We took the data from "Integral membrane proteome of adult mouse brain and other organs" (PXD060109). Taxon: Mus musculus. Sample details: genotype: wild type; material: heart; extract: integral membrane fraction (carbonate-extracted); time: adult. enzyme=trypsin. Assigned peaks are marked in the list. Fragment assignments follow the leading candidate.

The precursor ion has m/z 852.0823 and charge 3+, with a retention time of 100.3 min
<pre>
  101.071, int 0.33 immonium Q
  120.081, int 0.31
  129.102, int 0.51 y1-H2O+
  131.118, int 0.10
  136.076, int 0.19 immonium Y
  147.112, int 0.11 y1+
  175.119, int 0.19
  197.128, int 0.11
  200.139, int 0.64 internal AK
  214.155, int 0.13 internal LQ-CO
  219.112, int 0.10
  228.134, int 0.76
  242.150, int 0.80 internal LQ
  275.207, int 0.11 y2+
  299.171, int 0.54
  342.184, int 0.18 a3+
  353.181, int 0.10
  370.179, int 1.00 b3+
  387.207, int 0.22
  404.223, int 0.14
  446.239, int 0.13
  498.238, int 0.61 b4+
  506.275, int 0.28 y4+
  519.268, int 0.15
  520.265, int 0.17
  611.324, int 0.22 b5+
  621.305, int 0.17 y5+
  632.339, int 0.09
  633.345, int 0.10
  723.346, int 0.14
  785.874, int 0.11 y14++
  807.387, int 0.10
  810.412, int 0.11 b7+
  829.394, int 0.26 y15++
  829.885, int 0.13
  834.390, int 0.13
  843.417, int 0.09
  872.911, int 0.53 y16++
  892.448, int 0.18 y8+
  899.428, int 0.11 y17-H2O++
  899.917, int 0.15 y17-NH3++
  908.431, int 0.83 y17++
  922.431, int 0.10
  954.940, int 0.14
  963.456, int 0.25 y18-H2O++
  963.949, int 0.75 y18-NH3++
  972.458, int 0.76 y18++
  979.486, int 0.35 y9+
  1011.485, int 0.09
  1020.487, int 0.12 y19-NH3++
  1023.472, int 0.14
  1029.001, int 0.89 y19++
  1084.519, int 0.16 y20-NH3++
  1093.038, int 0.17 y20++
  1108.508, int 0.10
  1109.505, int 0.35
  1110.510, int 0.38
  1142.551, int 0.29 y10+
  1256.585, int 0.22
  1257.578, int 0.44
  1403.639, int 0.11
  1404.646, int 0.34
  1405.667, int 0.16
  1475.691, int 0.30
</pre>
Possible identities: {"C[Pyro-carbamidomethyl]LLQIQASSGENKYSGTLDC[Carbamidomethyl]AKK": "70%", "another sequence or form": "30%"}